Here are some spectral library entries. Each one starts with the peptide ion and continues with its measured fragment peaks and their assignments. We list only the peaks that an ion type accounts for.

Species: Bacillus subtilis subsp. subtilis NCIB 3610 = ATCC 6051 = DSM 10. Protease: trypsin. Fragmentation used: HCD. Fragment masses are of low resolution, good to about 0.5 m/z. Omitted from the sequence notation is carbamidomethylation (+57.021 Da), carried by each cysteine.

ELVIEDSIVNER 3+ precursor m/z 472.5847
- mz[215.2]=20 a2
- mz[243.2]=32 b2
- mz[304.1]=13 y2
- mz[314.1]=8 a3
- mz[324.1]=11 b3-H2O
- mz[342.2]=21 b3
- mz[401.1]=14 y3-NH3
- mz[418.2]=56 y3
- mz[419.2]=15 y3 isotope
- mz[427.2]=12 a4
- mz[437.2]=11 b4-H2O
- mz[455.2]=16 b4
- mz[517.2]=100 y4
- mz[518.2]=43 y4 isotope
- mz[630.3]=13 y5
- mz[717.3]=21 y6
- mz[718.3]=12 y6 isotope
Probability correct: 0.99